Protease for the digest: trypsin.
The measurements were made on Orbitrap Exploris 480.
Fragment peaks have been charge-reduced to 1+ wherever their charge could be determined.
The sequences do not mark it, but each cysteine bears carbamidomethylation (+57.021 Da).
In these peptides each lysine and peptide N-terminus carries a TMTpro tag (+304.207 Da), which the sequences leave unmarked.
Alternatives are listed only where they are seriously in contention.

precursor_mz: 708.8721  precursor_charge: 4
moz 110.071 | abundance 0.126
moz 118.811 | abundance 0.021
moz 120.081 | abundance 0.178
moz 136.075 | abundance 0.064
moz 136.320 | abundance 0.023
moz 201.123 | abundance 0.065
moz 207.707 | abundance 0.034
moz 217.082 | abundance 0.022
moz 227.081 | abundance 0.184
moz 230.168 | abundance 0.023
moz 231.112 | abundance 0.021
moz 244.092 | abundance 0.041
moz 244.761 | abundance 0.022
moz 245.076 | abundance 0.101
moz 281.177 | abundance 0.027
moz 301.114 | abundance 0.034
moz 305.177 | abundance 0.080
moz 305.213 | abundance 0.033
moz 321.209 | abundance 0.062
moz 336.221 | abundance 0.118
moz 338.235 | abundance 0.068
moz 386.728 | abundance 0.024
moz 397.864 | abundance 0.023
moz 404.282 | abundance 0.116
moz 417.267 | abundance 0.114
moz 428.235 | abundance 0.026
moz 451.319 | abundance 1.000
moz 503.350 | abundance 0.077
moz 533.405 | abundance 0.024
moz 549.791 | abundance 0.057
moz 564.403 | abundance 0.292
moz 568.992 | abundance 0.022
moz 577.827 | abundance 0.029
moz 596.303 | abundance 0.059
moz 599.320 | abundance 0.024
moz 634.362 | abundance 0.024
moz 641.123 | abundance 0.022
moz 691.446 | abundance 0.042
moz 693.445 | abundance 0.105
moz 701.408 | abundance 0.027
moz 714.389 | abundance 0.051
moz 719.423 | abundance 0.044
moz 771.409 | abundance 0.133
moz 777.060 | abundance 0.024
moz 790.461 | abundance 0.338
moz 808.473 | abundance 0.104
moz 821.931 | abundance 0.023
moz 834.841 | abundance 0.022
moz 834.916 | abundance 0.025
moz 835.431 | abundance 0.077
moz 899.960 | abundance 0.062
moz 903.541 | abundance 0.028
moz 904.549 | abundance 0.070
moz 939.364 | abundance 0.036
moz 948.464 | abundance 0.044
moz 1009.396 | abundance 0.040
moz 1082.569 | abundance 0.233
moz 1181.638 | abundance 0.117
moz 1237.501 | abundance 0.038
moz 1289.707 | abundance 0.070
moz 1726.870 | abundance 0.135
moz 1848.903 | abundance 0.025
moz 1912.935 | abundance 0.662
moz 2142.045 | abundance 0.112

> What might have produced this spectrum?
- VVESAIANAEHNEGADIDELK: very likely, 90%

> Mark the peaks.
* 110.071 = Imm-H
* 217.082 = internal ES
* 244.092 = internal NE
* 245.076 = internal DE
* 301.114 = internal NEG
* 305.213 = whole tag
* 404.282 = b1
* 451.319 = y1
* 503.350 = b2
* 564.403 = y2
* 693.445 = y3
* 701.408 = b4-18
* 719.423 = b4
* 790.461 = b5
* 808.473 = y4
* 903.541 = b6

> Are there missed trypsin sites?
Zero.

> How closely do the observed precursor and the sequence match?
Calculation gives m/z 708.8772, hence an error of -7.2 ppm.